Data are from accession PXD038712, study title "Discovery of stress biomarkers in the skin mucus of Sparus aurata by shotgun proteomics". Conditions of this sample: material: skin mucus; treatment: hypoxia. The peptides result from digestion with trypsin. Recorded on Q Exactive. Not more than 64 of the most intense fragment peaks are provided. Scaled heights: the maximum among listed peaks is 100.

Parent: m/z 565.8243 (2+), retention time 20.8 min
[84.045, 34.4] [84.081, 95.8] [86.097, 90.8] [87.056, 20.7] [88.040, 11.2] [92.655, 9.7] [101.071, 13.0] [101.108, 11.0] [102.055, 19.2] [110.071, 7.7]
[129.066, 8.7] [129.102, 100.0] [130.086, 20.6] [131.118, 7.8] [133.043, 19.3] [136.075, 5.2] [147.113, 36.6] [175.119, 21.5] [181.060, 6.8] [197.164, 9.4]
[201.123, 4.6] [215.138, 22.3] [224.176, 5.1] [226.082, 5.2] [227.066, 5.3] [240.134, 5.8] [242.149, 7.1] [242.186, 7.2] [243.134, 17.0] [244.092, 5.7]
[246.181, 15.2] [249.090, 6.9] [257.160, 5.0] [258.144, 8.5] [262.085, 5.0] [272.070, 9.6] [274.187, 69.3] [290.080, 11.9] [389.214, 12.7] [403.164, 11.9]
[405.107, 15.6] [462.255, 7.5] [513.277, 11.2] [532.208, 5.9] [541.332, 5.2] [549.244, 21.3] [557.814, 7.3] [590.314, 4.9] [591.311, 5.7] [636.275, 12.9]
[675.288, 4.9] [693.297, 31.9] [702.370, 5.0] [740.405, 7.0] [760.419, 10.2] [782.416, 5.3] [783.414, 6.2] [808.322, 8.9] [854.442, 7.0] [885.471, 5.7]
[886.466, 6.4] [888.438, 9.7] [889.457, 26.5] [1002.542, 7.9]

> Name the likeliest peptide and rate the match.
KLEAVQSEVK
Estimated confidence: 99%
Runners-up: n/a

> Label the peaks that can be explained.
mz,ion
129.102,y1-H2O
84.081,Imm-K-NH3
86.097,Imm-L/I
147.113,y1
84.045,Imm-E-H2O
889.457,y8
130.086,y1-NH3
102.055,Imm-E
246.181,y2
101.071,Imm-Q
101.108,a1
760.419,y7
1002.542,y9
462.255,y4
242.186,b2
885.471,b8
541.332,b5
224.176,b2-H2O
590.314,y5
Apparently also in the isolation window: IEC[Carbamidomethyl]EDQNDGSC[Carbamidomethyl]DVR (3+, m/z 566.22): y1 175.119, b2 243.134, y2 274.187, y3 389.214, b3 403.164, b4 532.208, y4 549.244, y5 636.275, y6 693.297, y7 808.322